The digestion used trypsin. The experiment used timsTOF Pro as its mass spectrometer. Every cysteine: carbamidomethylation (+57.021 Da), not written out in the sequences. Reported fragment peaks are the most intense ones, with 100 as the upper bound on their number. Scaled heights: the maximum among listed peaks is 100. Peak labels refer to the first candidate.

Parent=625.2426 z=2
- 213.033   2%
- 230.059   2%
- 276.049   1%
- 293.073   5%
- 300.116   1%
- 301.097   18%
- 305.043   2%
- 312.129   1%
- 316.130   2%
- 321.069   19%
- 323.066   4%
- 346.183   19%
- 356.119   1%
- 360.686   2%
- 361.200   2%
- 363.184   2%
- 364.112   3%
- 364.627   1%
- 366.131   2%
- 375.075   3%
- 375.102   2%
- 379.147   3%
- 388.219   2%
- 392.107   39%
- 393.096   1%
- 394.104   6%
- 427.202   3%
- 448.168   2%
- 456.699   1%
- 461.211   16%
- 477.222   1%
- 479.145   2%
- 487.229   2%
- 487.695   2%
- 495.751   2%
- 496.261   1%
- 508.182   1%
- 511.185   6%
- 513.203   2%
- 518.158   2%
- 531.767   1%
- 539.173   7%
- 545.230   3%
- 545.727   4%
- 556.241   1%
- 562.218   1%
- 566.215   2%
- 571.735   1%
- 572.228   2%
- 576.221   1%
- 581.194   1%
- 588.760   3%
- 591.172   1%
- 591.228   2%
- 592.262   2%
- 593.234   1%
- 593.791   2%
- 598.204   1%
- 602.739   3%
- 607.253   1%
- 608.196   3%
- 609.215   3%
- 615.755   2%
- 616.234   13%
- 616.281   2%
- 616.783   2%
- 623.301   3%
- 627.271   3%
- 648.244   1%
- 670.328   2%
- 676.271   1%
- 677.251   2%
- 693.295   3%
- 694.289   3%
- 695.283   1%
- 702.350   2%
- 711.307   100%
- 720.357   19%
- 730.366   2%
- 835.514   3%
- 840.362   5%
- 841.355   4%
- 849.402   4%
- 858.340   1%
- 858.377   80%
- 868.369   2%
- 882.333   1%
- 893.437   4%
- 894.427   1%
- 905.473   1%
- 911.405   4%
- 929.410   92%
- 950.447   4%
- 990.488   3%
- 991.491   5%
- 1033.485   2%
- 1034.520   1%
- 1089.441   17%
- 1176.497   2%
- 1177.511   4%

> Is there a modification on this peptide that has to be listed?
No.

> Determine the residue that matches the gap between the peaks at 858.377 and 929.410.
They sit 71.033 apart, and that matches alanine (A) (residue mass 71.037).

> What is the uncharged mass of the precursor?
Applying (m/z − 1.00728) × 2 yields 1248.471 Da.

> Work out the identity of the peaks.
y(3) +GNR 346.183 | y(4) +D 461.211 | y(6) +SY 711.307 | y(7) +F 858.377 | y(8) +A 929.410 | y(9) +C 1089.441 | y(9)^2 545.230 | b(2) +CC 321.069 | b(3) +A 392.107 | b(4) +F 539.173 | y(5)-NH3 607.253 | y(6)-H2O 693.295 | y(6)-NH3 694.289 | y(7)-H2O 840.362 | y(7)-NH3 841.355 | y(8)-H2O 911.405 | y(8)-NH3^2 456.699 | b(5)-H2O 608.196 | a(2) 293.073 | a(3) 364.112 | prec-H2O^2 616.234 | internal-SYD 366.131 | internal-CAF 379.147 | internal-FSYD 513.203 | y(9)^2 iso1 545.727

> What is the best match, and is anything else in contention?
CCAFSYDGNR
Assignment confidence: 99%

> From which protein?
Eukaryotic translation initiation factor 3 subunit I (EDS130_LOCUS467, A0A813MRE1, Adineta ricciae), residues 98 to 107 (not unique: other genes encoding it, 1).